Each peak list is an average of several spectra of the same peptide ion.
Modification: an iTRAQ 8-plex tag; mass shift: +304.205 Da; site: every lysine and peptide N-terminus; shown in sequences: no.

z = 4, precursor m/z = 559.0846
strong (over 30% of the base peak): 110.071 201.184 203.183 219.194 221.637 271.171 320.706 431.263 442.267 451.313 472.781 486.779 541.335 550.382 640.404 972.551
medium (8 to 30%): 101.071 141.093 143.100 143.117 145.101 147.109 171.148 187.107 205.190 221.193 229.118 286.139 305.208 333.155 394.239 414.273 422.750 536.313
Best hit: HVVFGQVVEGLDVVK
Conf.: 0.99
PTMs: only the fixed ones
Theoretical neutral mass: 2232.3092 Da
Bond coverage: 9 of 14
Stretches of unproven order: V8-V13
Annotation: Q immonium = 101.071 | H immonium = 110.071 | b1++ = 221.637 | int(VE) = 229.118 | b2++ = 271.171 | int(VEG) = 286.139 | cleaved tag = 305.208 | b3++ = 320.706 | int(FGQ) = 333.155 | b4++ = 394.239 | a1 = 414.273 | b5++ = 422.750 | b1 = 442.267 | y1 = 451.313 | b6++ = 486.779 | b7++ = 536.313 | b2 = 541.335 | y2 = 550.382 | b3 = 640.404 | b6 = 972.551

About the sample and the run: Organism(s): Arabidopsis thaliana. Fragmentation = HCD.